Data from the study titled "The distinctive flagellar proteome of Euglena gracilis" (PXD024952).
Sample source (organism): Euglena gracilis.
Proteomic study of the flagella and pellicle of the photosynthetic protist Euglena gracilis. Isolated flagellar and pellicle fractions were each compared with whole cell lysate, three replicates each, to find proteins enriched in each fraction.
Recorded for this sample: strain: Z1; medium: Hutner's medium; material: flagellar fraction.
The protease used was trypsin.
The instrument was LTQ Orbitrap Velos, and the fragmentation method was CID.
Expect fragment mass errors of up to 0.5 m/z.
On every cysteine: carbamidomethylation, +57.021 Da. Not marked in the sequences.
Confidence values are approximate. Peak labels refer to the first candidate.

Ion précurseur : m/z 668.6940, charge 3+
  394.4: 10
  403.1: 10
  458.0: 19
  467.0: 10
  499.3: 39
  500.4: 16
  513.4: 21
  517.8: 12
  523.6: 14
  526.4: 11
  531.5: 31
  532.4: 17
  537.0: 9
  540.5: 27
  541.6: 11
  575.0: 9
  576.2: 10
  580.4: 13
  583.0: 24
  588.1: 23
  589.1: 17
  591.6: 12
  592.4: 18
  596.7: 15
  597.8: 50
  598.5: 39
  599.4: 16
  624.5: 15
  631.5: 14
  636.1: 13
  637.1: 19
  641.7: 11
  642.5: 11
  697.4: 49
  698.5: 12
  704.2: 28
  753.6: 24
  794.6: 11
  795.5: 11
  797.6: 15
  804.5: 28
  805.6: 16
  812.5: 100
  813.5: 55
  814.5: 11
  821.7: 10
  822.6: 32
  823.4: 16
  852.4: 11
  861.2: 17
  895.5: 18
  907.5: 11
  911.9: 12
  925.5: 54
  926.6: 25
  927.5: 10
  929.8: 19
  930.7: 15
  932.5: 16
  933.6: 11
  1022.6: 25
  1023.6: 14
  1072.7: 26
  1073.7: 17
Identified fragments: 499.3 (y4), 598.5 (y5), 697.4 (y6), 812.5 (y7), 925.5 (y8), 1072.7 (y9), 537.0 (y9++), 513.4 (b4), 804.5 (b6), 932.5 (b7), 467.0 (b7++), 540.5 (b8++), 704.2 (b11++), 753.6 (b12++), 861.2 (b14++), 929.8 (b15++), 580.4 (y5-H2O), 500.4 (y4 13C), 599.4 (y5 13C), 698.5 (y6 13C), 805.6 (b6 13C), 813.5 (y7 13C), 926.6 (y8 13C), 933.6 (b7 13C), 1073.7 (y9 13C)
Assignment: RKVEYQQFLDVVSQHK (prob. 0.99)
Theoretical neutral mass: 2003.0589 Da; Matched intensity: 53%; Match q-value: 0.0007; Protein: Paraflagellar rod protein PR40 (O81156); Position in protein: 103-118; Measured neutral mass: 2003.060 Da